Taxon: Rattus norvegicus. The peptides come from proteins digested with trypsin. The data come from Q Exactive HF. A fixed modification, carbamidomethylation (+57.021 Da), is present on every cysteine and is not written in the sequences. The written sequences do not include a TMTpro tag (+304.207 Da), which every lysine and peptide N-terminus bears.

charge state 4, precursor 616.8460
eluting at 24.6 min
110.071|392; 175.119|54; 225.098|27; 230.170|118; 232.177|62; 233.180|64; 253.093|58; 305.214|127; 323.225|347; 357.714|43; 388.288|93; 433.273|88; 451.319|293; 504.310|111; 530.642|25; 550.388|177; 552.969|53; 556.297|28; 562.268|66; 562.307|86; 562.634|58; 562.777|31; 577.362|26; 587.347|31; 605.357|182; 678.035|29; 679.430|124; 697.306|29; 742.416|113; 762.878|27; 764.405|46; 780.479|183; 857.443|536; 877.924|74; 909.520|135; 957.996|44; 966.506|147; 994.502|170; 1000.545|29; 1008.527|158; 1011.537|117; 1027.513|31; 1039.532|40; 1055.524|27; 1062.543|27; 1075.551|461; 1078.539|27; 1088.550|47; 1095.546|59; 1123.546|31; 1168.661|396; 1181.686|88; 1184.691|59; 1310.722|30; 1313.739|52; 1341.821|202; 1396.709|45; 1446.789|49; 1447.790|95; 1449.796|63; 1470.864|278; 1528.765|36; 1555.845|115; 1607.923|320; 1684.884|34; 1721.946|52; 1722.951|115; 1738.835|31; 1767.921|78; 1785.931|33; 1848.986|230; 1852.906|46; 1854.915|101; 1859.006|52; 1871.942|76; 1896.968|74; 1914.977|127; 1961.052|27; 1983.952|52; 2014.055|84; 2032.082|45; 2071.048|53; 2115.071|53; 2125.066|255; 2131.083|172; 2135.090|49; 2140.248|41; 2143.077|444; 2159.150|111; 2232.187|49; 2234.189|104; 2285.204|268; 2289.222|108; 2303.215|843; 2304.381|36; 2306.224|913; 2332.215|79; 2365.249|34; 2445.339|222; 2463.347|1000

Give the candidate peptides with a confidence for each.
QATHDHEKETEVK
Conf.: 99%

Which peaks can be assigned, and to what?
857.443 -> b5, 110.071 -> immonium H, 1607.923 -> y8, 451.319 -> y1, 1470.864 -> y7, 1341.821 -> y6, 780.479 -> y4, 605.357 -> b3, 550.388 -> y2, 994.502 -> b6, 966.506 -> a6, 909.520 -> y5, 305.214 -> cleaved tag, 1914.977 -> b11, 679.430 -> y3, 1722.951 -> y9, 1555.845 -> b8, 742.416 -> b4, 504.310 -> b2, 433.273 -> b1, 562.307 -> b9^3, 2014.055 -> b12, 1767.921 -> b10-18, 1896.968 -> b11-18, 1095.546 -> a7, 2032.082 -> y12, 957.996 -> b11^2, 1684.884 -> b9, 1785.931 -> b10, 587.347 -> b3-18, 1123.546 -> b7, 678.035 -> y12^3, 1961.052 -> y11, 577.362 -> a3

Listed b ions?
b1, b2, b3, b4, b5, b6, b7, b8, b9, b10, b11 and b12.

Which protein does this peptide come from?
High mobility group protein 20A (Hmg20a, A0A8I6ATE6), residues 202 to 214.

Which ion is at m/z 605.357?
The signal at m/z 605.357 corresponds to b3, namely the first 3 residues (QAT), charge 1+.

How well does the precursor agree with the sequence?
Calculation gives m/z 616.8458, hence an error of +0.4 ppm.